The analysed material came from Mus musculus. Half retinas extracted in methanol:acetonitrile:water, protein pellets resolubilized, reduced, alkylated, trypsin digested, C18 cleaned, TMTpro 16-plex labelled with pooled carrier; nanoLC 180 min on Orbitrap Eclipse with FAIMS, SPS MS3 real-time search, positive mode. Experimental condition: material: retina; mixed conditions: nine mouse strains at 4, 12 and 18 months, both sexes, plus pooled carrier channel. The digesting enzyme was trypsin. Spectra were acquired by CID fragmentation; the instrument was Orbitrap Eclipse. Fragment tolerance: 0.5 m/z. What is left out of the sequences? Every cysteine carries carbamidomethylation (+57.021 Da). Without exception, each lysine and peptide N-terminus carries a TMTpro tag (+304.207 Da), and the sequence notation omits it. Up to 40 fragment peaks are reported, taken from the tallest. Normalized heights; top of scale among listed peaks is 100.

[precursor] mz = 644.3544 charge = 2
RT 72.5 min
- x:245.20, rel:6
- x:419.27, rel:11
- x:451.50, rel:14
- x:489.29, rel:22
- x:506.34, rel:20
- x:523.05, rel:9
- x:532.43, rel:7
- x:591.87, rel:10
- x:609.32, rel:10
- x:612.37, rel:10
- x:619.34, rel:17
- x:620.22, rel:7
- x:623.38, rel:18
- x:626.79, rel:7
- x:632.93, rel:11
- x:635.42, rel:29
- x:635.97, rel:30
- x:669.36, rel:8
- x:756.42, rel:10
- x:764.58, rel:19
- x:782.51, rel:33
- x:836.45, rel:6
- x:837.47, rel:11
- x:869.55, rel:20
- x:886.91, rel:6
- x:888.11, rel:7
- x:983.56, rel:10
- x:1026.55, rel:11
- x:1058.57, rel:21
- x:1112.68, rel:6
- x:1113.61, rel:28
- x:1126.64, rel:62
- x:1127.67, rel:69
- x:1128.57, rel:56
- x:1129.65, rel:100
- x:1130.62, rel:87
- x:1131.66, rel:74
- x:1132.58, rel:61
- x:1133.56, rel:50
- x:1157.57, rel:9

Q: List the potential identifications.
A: NLSYPFSR (secure)

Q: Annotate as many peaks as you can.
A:
245.20  y_2-NH3
419.27  b_1
489.29  y_4-NH3
506.34  y_4
532.43  b_2
619.34  b_3
620.22  b_3 isotope
635.42  precursor-H2O++
669.36  y_5
756.42  y_6
782.51  b_4
869.55  y_7
1026.55  b_6
1113.61  b_7

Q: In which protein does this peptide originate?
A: Anoctamin-2 (Ano2, Q8CFW1), residues 250 to 257.

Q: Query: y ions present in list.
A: y4, y5, y6 and y7.

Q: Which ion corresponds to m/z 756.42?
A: Assignment for m/z 756.42: y_6, i.e. the last 6 residues (SYPFSR), charge 1+.

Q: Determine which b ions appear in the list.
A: b1, b2, b3, b4, b6 and b7.